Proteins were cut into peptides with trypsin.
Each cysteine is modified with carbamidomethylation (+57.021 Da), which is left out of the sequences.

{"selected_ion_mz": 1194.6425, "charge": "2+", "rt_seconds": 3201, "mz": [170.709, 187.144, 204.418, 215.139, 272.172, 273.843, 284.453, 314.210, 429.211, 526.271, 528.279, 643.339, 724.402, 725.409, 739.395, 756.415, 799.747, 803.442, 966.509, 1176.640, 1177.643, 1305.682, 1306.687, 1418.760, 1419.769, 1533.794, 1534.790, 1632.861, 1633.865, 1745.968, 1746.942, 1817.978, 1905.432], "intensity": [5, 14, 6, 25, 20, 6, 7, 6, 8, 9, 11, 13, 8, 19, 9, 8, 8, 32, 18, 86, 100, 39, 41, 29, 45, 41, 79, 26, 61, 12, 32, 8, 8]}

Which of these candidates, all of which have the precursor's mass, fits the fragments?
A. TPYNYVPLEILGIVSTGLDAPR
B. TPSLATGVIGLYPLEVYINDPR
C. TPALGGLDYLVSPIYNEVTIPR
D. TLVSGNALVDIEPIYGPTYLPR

Select D (TLVSGNALVDIEPIYGPTYLPR).

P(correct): 0.99
Peaks accounted for:
y2	272.172
y7	803.442
y8	966.509
y10	1176.640
y11	1305.682
y12	1418.760
y13	1533.794
y14	1632.861
b2	215.139
b3	314.210
b7	643.339
b8-NH3	739.395
a2	187.144
internal-PIYGP	528.279
y10 isotope	1177.643
y11 isotope	1306.687
y12 isotope	1419.769